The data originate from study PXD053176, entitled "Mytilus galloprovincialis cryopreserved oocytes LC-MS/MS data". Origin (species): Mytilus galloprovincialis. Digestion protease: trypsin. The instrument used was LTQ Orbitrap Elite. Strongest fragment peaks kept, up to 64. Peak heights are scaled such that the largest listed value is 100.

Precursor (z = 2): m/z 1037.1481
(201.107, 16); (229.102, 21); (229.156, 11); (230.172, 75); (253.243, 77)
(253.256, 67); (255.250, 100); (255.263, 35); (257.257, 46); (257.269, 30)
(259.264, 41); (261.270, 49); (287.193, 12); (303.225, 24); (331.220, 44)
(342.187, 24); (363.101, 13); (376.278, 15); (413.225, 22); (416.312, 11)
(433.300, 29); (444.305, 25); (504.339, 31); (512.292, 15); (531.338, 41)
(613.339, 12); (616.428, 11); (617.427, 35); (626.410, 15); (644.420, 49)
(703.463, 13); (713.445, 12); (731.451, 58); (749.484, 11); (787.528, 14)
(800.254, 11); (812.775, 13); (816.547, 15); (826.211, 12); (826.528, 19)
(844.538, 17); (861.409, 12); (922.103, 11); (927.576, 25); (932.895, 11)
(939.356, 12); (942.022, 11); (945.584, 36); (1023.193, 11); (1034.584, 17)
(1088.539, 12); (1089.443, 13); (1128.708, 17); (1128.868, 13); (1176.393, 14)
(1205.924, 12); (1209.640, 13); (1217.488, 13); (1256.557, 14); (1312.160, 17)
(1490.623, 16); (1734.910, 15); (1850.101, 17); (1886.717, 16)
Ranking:
1. (+229.16)-TISLSLTPMLAVIAGK(+229.16) | near certain
Elemental formula: C89[13C]8H171N19[15N]2O25S
Theoretical neutral mass: 2072.2685 Da
Precursor error: +6.3 ppm
Explained intensity: 45%
Backbone bonds with an ion: 12 of 15
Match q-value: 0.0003
Protein's organism: Mytilus galloprovincialis
Labelled peaks:
230.172: intact tag
303.225: a1
331.220: b1
342.187: int(PML)
376.278: y1
413.225: int(PMLA)
416.312: a2
433.300: y2
444.305: b2
504.339: y3
512.292: int(PMLAV)
531.338: b3
616.428: a4
617.427: y4
626.410: b4-H2O
644.420: b4
703.463: a5
713.445: b5-H2O
731.451: b5
787.528: y6
816.547: a6
826.528: b6-H2O
844.538: b6
927.576: b7-H2O
945.584: b7
1128.708: y9